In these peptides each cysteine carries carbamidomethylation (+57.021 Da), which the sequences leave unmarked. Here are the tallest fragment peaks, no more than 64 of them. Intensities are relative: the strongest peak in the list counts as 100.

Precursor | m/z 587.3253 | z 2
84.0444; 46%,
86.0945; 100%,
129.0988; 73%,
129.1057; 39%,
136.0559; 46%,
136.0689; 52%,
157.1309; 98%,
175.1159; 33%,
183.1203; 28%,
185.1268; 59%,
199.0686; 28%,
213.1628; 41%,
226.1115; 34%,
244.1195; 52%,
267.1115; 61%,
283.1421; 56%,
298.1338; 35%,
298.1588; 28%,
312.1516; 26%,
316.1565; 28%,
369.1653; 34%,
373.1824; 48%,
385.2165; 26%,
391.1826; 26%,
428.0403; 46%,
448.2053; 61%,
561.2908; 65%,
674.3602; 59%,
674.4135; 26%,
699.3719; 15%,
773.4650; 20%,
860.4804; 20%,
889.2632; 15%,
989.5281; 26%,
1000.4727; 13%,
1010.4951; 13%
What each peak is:
mz,ion
391.1826,y3+
448.2053,y4+
561.2908,y5+
674.3602,y6+
860.4804,y8+
989.5281,y9+
185.1268,b2+
157.1309,a2+
84.0444,immonium E-H2O
86.0945,immonium L/I
Rank 1: ALESVLLGDKE
Assignment confidence: firm, 99%
PTMs: none | Precursor error: +6.1 ppm | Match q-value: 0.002 | Precursor neutral mass: 1172.636 Da | Residues the ladder does not order: A1-L2, S4-V5, D9-E11

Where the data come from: In terms of species, the sample is from Klebsiella pneumoniae. The sample: extract: phosphopeptide enrichment. The protease used was trypsin. MS used: TripleTOF 5600.